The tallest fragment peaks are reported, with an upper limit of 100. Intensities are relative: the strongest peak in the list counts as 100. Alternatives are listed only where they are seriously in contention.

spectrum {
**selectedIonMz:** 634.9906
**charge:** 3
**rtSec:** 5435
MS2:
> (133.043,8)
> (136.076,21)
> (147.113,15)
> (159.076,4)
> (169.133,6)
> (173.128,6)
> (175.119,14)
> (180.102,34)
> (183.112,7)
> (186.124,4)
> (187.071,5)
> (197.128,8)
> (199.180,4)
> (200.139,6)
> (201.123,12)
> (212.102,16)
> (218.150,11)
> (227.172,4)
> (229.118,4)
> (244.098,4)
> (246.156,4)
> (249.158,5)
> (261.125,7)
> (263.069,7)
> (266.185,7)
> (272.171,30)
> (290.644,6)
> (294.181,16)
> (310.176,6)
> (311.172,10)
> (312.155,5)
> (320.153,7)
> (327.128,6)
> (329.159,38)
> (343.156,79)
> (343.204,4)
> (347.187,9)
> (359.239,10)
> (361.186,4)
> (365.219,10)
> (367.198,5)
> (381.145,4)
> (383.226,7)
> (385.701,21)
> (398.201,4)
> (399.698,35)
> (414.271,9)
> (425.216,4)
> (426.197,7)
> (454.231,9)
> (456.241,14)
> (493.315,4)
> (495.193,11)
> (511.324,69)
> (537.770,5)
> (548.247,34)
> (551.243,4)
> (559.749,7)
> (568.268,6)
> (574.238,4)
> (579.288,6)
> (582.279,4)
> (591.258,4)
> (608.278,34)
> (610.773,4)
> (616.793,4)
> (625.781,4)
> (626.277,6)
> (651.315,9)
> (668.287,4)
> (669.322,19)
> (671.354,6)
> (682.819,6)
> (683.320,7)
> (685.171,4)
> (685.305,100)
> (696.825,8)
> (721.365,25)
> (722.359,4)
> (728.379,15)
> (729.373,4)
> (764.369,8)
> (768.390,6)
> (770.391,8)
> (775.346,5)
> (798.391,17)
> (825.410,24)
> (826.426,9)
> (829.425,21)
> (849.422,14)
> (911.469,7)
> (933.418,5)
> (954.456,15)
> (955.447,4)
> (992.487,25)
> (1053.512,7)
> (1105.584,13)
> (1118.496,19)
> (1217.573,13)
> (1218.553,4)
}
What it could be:
#1 ERFDHILYTGC(+57.02)PPVAK	0.75
#2 ERFDHIIYTGC(+57.02)PPVAK	0.20
Leucine and isoleucine cannot be told apart here.
Fragment assignments under the best match: 133.043 imm. C(cam); 136.076 imm. Y; 147.113 y1; 159.076 internal TG; 169.133 internal PV-CO; 197.128 internal PV; 200.139 y2-H2O; 201.123 y2-NH3; 218.150 y2; 294.181 internal PPV; 343.156 b5^2+; 365.219 internal PPVA; 399.698 b6^2+; 414.271 y4; 456.241 b7^2+; 511.324 y5; 537.770 b8^2+; 548.247 b4; 579.288 b9-H2O^2+; 671.354 y6; 685.305 b5; 696.825 b11^2+; 728.379 y7; 770.391 a6; 798.391 b6; 829.425 y8; 911.469 b7; 992.487 y9

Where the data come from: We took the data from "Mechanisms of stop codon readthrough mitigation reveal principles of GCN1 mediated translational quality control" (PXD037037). Species in the dataset: Caenorhabditis elegans and Homo sapiens. The enzyme used for digestion was trypsin. For these measurements the instrument was Q Exactive HF and fragmentation was done by HCD.